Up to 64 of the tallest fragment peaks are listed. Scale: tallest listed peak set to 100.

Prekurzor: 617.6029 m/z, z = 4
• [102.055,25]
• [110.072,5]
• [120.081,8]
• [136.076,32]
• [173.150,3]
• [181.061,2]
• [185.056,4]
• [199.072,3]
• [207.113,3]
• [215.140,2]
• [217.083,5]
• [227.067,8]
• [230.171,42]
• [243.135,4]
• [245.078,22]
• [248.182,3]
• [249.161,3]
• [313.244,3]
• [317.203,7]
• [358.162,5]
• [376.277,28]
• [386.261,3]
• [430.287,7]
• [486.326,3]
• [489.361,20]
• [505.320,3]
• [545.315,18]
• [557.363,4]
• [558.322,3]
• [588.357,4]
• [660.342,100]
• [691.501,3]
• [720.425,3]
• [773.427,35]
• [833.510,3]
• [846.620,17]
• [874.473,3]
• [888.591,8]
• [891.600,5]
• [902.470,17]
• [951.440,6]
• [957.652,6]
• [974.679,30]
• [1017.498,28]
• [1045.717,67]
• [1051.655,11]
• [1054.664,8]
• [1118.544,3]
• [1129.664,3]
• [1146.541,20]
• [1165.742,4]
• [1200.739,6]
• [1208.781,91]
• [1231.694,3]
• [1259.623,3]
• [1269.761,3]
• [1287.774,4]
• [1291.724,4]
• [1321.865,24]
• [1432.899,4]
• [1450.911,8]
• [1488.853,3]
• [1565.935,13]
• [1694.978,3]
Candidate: [TMT6plex]-SIDDLEDELYAQK[TMT6plex]LK[TMT6plex]
Confidence: 0.99
Modified residues: a TMT 6/10/11-plex tag on the N-terminus, a TMT 6/10/11-plex tag on K13 and a TMT 6/10/11-plex tag on K15; Formula: C102[13C]12H186N21[15N]3O35; Error: -0.0 ppm; Explained intensity: 85%; Bonds covered: 14 of 14; Protein: Tropomyosin alpha-1 chain (TPM1, P09493); Precursor neutral mass: 2466.382 Da; Stretches of unproven order: none
Fragment annotation:
• [102.055,25] = imm. E
• [110.072,5] = unknown
• [120.081,8] = unknown
• [136.076,32] = imm. Y
• [173.150,3] = unknown
• [181.061,2] = unknown
• [185.056,4] = unknown
• [199.072,3] = unknown
• [207.113,3] = unknown
• [215.140,2] = int LE-CO
• [217.083,5] = int ED-CO
• [227.067,8] = int ED-H2O
• [230.171,42] = tag ion
• [243.135,4] = int LE
• [245.078,22] = int ED
• [248.182,3] = unknown
• [249.161,3] = unknown
• [313.244,3] = unknown
• [317.203,7] = b1+
• [358.162,5] = int DLE
• [376.277,28] = y1+
• [386.261,3] = unknown
• [430.287,7] = b2+
• [486.326,3] = int QK[TMT6plex]
• [489.361,20] = y2+
• [505.320,3] = unknown
• [545.315,18] = b3+
• [557.363,4] = int AQK[TMT6plex]
• [558.322,3] = unknown
• [588.357,4] = unknown
• [660.342,100] = b4+
• [691.501,3] = unknown
• [720.425,3] = int YAQK[TMT6plex]
• [773.427,35] = b5+
• [833.510,3] = unknown
• [846.620,17] = y3+
• [874.473,3] = a6+
• [888.591,8] = unknown
• [891.600,5] = unknown
• [902.470,17] = b6+
• [951.440,6] = unknown
• [957.652,6] = y4-NH3+
• [974.679,30] = y4+
• [1017.498,28] = b7+
• [1045.717,67] = y5+
• [1051.655,11] = unknown
• [1054.664,8] = unknown
• [1118.544,3] = a8+
• [1129.664,3] = unknown
• [1146.541,20] = b8+
• [1165.742,4] = unknown
• [1200.739,6] = unknown
• [1208.781,91] = y6+
• [1231.694,3] = unknown
• [1259.623,3] = b9+
• [1269.761,3] = unknown
• [1287.774,4] = unknown
• [1291.724,4] = unknown
• [1321.865,24] = y7+
• [1432.899,4] = y8-H2O+
• [1450.911,8] = y8+
• [1488.853,3] = unknown
• [1565.935,13] = y9+
• [1694.978,3] = y10+

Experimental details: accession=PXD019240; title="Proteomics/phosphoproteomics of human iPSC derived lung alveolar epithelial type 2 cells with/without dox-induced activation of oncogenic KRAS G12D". The origin of the sample is Homo sapiens. The proteins underwent trypsin digestion. Instrument used: Q Exactive HF-X. The software merged each recognised isotope cluster into one peak at charge 1.